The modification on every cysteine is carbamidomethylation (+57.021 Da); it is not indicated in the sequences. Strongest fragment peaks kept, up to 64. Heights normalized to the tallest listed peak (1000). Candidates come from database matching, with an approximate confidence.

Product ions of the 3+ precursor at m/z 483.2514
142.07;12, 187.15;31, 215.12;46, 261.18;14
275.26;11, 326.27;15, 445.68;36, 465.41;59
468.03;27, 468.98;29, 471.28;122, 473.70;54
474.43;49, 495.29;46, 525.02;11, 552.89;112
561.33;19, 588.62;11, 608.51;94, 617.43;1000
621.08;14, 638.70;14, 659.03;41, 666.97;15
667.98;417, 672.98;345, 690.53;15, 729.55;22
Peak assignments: y9++ 495.29; y10++ +D 552.89; y11++ +E 617.43; y12++ +T 667.98; b2 +LT 215.12; y11-H2O++ 608.51; y12-H2O++ 659.03; a2 187.15
Sequences that fit:
  LTEDVNSKDTAVR | 50%
  ITEDVNSKDTAVR | 50%
Observed mass: 1446.732 Da

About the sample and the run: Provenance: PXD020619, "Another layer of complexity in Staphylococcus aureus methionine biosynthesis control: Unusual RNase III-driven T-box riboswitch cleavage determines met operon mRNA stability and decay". The biological source of the sample is Staphylococcus aureus subsp. aureus str. Newman. Experimental condition: strain: Newman; material: cells; medium: chemically defined medium without methionine; treatment: methionine addition after methionine deprivation; dose: 10 mM methionine. Digestion of the proteins employed trypsin. MS2 resolution: low (0.5 m/z tolerance).